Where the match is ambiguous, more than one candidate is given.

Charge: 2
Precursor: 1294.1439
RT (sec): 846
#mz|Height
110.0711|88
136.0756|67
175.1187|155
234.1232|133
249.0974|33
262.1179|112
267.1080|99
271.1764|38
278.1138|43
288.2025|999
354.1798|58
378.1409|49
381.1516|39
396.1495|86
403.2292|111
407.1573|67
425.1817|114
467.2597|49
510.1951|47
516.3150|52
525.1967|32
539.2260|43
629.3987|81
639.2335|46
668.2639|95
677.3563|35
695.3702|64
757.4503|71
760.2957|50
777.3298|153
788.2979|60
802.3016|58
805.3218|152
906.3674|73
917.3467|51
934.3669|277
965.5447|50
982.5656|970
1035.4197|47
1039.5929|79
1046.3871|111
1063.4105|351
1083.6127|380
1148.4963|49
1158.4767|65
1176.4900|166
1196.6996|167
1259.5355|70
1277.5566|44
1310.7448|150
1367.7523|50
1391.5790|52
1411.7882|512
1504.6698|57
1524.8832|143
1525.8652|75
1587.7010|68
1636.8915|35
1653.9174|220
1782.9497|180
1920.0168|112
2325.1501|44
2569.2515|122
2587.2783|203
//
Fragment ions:
m/z 110.07: imm. H
m/z 136.08: imm. Y
m/z 175.12: y1
m/z 234.12: a2
m/z 249.10: int EH-18
m/z 262.12: b2
m/z 267.11: int EH
m/z 271.18: y2-17
m/z 278.11: int YN
m/z 288.20: y2
m/z 354.18: int PQQ
m/z 378.14: int EHE-18
m/z 381.15: int NEH
m/z 396.15: int EHE
m/z 403.23: y3
m/z 407.16: int YNE
m/z 425.18: b3
m/z 467.26: int PQQL
m/z 510.20: int NEHE
m/z 516.32: y4
m/z 525.20: int EHEE
m/z 539.23: b4
m/z 629.40: y5
m/z 668.26: b5
m/z 695.37: int PQQLID
m/z 757.45: y6
m/z 777.33: a6
m/z 788.30: b6-17
m/z 805.32: b6
m/z 906.37: a7
m/z 917.35: b7-17
m/z 934.37: b7
m/z 965.54: y8-17
m/z 982.57: y8
m/z 1035.42: a8
m/z 1046.39: b8-17
m/z 1063.41: b8
m/z 1083.61: y9
m/z 1148.50: a9
m/z 1158.48: b9-18
m/z 1176.49: b9
m/z 1196.70: y10
m/z 1259.54: b10-18
m/z 1310.74: y11
m/z 1391.58: b11
m/z 1411.79: y12
m/z 1504.67: b12
m/z 1524.88: y13
m/z 1587.70: b13-18
m/z 1636.89: y14-17
m/z 1653.92: y14
m/z 1782.95: y15
m/z 1920.02: y16
m/z 2587.28: precursor
Proposed peptide: NFYNEHEEITNLTPQQLIDLR - 99%
Mods: none
Molecular formula: C114H175N31O38
Calculated monoisotopic mass: 2586.2714 Da
Precursor error: +0.7 ppm
Share of listed intensity explained: 93%
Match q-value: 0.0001
Residues the ladder does not order: N1-F2, P14-Q15

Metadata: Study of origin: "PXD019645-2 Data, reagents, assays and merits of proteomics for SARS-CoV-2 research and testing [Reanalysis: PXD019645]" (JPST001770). The digestion used trypsin. Recorded on Orbitrap Fusion Lumos.